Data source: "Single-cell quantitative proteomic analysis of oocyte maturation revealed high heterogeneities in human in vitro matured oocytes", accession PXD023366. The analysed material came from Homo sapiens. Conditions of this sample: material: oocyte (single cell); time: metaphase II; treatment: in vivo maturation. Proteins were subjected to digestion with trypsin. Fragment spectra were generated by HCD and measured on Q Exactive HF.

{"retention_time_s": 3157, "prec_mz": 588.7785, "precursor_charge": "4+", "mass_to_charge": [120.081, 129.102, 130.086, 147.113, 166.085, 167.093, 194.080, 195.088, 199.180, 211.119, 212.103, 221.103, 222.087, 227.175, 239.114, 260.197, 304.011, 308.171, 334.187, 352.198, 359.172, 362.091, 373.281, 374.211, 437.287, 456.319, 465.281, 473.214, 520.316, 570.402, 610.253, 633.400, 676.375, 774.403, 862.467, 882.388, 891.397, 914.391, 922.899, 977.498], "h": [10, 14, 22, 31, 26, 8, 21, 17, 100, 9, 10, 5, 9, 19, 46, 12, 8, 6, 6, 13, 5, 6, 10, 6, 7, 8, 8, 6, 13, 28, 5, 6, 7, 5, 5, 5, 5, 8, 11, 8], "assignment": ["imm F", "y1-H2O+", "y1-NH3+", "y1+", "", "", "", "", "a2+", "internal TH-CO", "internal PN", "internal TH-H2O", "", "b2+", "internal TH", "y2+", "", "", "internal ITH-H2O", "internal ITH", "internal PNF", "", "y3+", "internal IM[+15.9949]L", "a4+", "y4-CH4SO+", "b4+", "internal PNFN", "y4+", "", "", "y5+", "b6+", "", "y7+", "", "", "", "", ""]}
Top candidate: IITHPNFNGNTLDNDIM[+15.9949]LIK and an iron(III) ion in place of three protons (+52.911 Da), position not fixed by the fragments
Confidence: 0.40
Next best: other (confidence 0.60)
Measured neutral mass: 2351.085 Da